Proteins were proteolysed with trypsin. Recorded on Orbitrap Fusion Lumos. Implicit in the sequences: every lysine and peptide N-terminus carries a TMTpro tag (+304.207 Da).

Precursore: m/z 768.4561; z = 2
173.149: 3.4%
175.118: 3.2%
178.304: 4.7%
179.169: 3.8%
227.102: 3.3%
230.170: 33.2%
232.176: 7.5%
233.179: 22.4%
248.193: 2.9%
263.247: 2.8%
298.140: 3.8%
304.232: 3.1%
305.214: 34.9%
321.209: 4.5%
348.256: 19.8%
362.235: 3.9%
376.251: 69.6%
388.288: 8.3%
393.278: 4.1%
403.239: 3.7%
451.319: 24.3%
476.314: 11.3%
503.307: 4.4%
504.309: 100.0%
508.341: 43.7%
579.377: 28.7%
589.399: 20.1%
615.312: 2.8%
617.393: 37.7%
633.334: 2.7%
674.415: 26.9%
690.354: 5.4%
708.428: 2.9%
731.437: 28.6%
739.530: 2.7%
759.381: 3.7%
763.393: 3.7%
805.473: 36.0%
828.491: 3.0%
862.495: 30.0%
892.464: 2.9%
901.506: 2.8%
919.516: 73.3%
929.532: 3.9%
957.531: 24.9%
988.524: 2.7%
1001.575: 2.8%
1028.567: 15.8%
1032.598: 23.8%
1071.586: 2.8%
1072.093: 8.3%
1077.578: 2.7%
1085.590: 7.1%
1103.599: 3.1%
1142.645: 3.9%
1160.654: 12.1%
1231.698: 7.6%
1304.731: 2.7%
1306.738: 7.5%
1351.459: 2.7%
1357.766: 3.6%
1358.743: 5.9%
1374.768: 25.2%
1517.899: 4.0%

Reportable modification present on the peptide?
No, none to report.

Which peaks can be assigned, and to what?
- y1+ +K, 451.319
- y2+ +G, 508.341
- y3+ +A, 579.377
- y5+ +PE, 805.473
- y5++, 403.239
- y6+ +G, 862.495
- y7+ +G, 919.516
- y8+ +I, 1032.598
- y9+ +Q, 1160.654
- b1+ +A, 376.251
- b2+ +Q, 504.309
- b3+ +I, 617.393
- b4+ +G, 674.415
- b5+ +G, 731.437
- b6+ +P, 828.491
- b7+ +E, 957.531
- b8+ +A, 1028.567
- b9+ +G, 1085.590
- y7-H2O+, 901.506
- y9-H2O+, 1142.645
- a1+, 348.256
- a2+, 476.314
- a3+, 589.399
- a7+, 929.532
- internal PE, 227.102
- internal PEA, 298.140
- whole tag, 305.214

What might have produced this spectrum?
AQIGGPEAGK - 99%

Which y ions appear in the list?
y1, y2, y3, y5, y6, y7, y8 and y9.

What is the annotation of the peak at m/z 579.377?
Ion: y3+. m/z: 579.377. Corresponds to the last 3 residues (AGK), charge 1+.

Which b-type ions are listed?
b1, b2, b3, b4, b5, b6, b7, b8 and b9.

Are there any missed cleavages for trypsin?
Zero missed sites.